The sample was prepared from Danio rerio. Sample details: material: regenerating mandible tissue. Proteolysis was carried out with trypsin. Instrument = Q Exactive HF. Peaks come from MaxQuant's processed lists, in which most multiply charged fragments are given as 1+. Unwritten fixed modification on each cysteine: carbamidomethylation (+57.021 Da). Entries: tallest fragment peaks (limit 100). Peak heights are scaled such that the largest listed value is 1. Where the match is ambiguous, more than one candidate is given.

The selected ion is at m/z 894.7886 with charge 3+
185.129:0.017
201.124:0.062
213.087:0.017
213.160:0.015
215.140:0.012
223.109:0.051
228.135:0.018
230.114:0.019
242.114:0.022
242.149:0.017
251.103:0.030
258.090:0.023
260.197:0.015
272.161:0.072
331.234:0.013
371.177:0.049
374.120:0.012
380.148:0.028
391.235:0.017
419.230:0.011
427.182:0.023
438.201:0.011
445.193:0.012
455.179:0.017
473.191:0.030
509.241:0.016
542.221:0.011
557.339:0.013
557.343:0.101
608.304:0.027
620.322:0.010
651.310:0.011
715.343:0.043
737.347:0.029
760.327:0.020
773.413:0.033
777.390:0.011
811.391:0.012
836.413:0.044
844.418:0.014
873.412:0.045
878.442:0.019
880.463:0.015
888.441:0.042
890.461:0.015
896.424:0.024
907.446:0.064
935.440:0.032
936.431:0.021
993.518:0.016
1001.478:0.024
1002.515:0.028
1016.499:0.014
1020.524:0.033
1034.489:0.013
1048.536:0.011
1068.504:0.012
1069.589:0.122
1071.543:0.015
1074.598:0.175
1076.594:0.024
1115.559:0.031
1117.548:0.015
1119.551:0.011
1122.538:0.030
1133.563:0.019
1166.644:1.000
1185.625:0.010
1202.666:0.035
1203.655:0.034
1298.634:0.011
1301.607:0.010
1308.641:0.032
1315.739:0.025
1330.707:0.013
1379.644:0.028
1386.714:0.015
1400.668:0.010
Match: TVAFPCISTGVYGYPPDQAVEVALK (high)
Mods: only the fixed ones | Molecular formula: C123H188N28O37S | Precursor error: +1.1 ppm | Intensity explained: 50% | Bond coverage: 10 of 24 | Protein match: ADP-ribose glycohydrolase MACROD1 (macrod1, F6PBM1) | Precursor neutral mass: 2681.344 Da | Stretches of unproven order: T1-V2, P5-G10, G13-Y14, P16-V22, L24-K25
Fragment annotation: 185.129 -> int. AL | 201.124 -> b2 | 213.087 -> int. PD | 258.090 -> int. PC | 260.197 -> y2 | 272.161 -> b3 | 331.234 -> y3 | 371.177 -> int. PCI | 391.235 -> a4 | 419.230 -> b4 | 438.201 -> int. PPDQ | 608.304 -> int. PPDQAV | 1016.499 -> b10-H2O | 1034.489 -> b10 | 1069.589 -> y10 | 1115.559 -> b11-H2O | 1133.563 -> b11 | 1166.644 -> y11 | 1386.714 -> y13